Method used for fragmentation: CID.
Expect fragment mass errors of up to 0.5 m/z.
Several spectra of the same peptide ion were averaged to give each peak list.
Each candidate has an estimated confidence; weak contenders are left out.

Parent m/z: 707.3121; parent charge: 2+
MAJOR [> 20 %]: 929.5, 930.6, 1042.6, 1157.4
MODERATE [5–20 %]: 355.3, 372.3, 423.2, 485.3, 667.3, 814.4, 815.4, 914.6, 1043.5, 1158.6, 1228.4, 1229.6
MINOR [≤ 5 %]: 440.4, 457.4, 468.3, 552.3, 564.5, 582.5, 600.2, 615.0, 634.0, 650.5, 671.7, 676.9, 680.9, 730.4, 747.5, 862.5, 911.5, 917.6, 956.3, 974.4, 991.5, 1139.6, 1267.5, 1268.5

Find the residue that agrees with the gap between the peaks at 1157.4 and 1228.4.
Measured gap 71.0 versus residue mass 71.0: a match to alanine (A).

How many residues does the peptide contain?
It has 12 residues.

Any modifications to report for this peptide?
Modifications to report: none.

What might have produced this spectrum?
ANADIDFDEFEK
Match confidence: firm, 99%

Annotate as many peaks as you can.
355.3 b4-NH3, 372.3 b4, 423.2 y3, 457.4 a5, 468.3 b5-NH3, 485.3 b5, 552.3 y4, 600.2 b6, 615.0 y10²⁺, 667.3 y5, 730.4 b7-NH3, 747.5 b7, 814.4 y6, 815.4 y6 13C, 862.5 b8, 911.5 y7-H2O, 929.5 y7, 930.6 y7 13C, 974.4 b9-NH3, 991.5 b9, 1042.6 y8, 1043.5 y8 13C, 1139.6 y9-H2O, 1157.4 y9, 1158.6 y9 13C, 1228.4 y10, 1229.6 y10 13C, 1267.5 b11, 1268.5 b11 13C

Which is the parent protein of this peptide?
ADP-ribosylation factor GTPase-activating protein glo3 (glo3, Q10367), residues 258 to 269.

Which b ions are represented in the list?
b4, b5, b6, b7, b8, b9 and b11.

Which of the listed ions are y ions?
y3, y4, y5, y6, y7, y8, y9 and y10.

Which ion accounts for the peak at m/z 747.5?
The m/z 747.5 peak is b7, meaning the first 7 residues (ANADIDF), charge 1+.